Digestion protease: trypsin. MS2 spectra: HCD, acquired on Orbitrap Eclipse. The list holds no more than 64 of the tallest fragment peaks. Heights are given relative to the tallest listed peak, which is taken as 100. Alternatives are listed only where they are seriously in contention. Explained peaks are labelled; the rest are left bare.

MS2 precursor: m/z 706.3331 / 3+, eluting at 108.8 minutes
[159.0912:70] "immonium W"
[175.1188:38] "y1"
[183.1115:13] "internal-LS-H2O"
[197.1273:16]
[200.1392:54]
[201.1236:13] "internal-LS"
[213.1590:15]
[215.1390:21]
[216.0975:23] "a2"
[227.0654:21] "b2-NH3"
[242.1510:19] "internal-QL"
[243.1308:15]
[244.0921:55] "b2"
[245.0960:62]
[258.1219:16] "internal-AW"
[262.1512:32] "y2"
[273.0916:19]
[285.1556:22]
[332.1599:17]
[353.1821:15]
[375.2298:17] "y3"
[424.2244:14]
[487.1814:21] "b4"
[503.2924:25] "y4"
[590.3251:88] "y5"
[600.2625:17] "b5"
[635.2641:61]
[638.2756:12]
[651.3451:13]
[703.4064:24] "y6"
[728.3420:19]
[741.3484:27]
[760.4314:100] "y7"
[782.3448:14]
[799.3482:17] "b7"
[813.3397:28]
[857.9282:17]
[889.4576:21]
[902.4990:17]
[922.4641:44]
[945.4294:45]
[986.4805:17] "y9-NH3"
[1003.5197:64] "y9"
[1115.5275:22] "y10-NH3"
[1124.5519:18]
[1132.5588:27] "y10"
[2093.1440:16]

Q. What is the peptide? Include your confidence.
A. DQDQLQAWENEGLSQISR
Estimated probability: 99%

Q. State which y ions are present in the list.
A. y1, y2, y3, y4, y5, y6, y7, y9 and y10.

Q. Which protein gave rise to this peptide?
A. UDP-N-acetylhexosamine pyrophosphorylase (Uap1, A0A9J7G2E2), residues 128 to 145.

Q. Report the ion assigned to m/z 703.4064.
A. m/z 703.4064 is due to y6, that is, the last 6 residues (LSQISR), charge 1+.

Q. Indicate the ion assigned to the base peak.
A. The ion y7 accounts for m/z 760.4314: the last 7 residues (GLSQISR), charge 1+.